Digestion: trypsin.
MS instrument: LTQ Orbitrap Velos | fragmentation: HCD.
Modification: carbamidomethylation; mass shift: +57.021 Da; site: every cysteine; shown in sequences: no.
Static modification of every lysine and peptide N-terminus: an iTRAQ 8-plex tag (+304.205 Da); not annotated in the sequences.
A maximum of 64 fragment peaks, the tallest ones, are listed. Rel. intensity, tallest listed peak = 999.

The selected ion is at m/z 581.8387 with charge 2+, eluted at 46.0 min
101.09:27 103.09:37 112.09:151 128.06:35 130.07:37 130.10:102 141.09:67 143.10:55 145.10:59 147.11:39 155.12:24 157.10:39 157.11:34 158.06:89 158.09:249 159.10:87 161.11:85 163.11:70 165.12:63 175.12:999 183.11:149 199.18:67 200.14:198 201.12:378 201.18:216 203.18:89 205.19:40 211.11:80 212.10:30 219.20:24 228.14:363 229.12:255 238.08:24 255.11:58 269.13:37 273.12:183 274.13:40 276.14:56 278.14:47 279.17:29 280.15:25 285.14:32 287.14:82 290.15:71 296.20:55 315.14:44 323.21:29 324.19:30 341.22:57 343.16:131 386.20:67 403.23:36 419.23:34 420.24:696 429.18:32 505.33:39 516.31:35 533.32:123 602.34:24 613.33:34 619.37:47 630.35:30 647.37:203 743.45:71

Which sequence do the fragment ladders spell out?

The precursor appears at m/z 581.8387 with charge 2+; its neutral mass is 1161.663 Da.

Series: y; read from: C-terminus; start: water plus a proton (19.018):
y1 175.12: +156.10 = R
y2 290.15: +115.03 = D
y3 403.23: +113.08 = L/I
y4 516.31: +113.08 = L/I
y5 630.35: +114.04 = N
y6 743.45: +113.10 = L/I
Between the last y ion and the whole peptide (MH+): 419.22 = D with the terminal +304.21

b ladder, starting at 1.007 for a proton, read from the N-terminus:
b1 420.24: +419.23 = D with the terminal +304.21
b2 533.32: +113.08 = L/I
b3 647.37: +114.05 = N

Assigned peptide DLNLLDR, theoretical mass 1161.666 Da. Caveat: nothing in these steps tells L from I.

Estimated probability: 99%
Peak identities: {"112.09": "immonium R-NH3", "157.11": "y1-H2O", "158.09": "y1-NH3", "175.12": "y1", "200.14": "internal LN-CO", "201.12": "internal LD-CO", "228.14": "internal LN", "229.12": "internal LD", "273.12": "y2-NH3", "290.15": "y2", "341.22": "internal LNL", "386.20": "y3-NH3", "403.23": "y3", "420.24": "b1", "505.33": "a2", "516.31": "y4", "533.32": "b2", "613.33": "y5-NH3", "619.37": "a3", "630.35": "y5", "647.37": "b3", "743.45": "y6"}